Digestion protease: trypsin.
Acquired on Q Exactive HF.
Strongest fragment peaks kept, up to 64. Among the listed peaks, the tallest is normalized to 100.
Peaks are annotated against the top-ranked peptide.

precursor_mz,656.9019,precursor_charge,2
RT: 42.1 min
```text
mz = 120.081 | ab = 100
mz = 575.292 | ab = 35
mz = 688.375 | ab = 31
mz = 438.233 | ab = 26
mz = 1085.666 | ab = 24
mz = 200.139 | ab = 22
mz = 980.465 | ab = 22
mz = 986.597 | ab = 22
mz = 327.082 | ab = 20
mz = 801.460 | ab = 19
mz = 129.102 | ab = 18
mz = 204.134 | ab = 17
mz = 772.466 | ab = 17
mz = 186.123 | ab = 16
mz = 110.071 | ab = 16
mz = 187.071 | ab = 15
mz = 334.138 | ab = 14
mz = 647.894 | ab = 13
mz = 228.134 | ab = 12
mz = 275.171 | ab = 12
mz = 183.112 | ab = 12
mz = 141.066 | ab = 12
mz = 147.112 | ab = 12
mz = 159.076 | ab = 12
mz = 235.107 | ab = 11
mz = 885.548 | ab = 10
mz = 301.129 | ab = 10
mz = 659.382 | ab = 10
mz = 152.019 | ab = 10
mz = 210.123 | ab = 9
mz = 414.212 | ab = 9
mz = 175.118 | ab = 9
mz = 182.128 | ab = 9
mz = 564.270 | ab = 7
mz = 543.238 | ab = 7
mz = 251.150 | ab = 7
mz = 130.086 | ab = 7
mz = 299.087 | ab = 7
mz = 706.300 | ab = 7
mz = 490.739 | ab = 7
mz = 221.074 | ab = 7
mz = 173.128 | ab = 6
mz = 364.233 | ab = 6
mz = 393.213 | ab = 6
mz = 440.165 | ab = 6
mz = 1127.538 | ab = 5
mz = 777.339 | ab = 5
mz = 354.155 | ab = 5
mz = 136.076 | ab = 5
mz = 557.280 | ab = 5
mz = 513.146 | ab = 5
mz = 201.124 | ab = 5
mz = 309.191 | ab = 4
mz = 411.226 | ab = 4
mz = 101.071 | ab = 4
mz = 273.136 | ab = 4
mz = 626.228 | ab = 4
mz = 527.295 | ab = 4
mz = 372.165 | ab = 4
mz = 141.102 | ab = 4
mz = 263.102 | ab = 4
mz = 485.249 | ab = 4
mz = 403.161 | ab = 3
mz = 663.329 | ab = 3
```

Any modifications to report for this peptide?
No, there is none to report.

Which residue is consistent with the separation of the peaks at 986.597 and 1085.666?
The spacing comes out at 99.069. That corresponds to valine (V), residue mass 99.068.

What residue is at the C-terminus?
R, that is, arginine.

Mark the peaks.
175.12: y1, 659.38: y5, 772.47: y6, 885.55: y7, 986.60: y8, 1085.67: y9, 228.13: b2, 210.12: b2-H2O, 309.19: b3-H2O, 411.23: b4-NH3, 101.07: a1, 200.14: a2, 647.89: precursor-H2O^2

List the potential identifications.
QVVTLLNELKR
Confidence in the match: confident

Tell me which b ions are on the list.
b2.

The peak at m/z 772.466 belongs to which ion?
What appears at m/z 772.466 is y6, namely the last 6 residues (LNELKR), charge 1+.

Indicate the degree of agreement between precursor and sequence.
That is an error of +1.4 ppm, since the calculated m/z is 656.9010.

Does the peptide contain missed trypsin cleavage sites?
Yes: after K10 (1 in all).